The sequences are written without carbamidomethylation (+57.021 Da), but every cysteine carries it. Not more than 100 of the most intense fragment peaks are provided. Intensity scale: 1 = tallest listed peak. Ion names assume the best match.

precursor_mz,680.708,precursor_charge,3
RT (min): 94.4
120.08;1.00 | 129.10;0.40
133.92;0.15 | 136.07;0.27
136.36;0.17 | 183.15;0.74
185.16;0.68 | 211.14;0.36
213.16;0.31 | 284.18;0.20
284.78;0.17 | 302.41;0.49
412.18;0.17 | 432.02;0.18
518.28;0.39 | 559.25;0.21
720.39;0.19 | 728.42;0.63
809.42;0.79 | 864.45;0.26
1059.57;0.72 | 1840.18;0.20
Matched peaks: y2 at 284.18; y4 at 518.28; y6 at 728.42; y9 at 1059.57; y14^2 at 809.42; b2 at 213.16; y1-18 at 129.10; a2 at 185.16; int. LP-28 at 183.15; int. LP at 211.14; int. PEAN at 412.18; int. PEANF at 559.25; F immonium at 120.08
Best candidate: VLPLPEANFPSFPLPHHK, highly likely
Modified residues: none; Cleavages seen: 6 of 17; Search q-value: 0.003; Species: Homo sapiens

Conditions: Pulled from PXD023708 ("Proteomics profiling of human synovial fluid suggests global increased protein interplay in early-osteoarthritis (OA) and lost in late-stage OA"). Sample origin: Homo sapiens. The sample: material: synovial fluid; clinical group: knee osteoarthritis. Protein digestion was performed with trypsin. Setup: Q Exactive HF-X, HCD.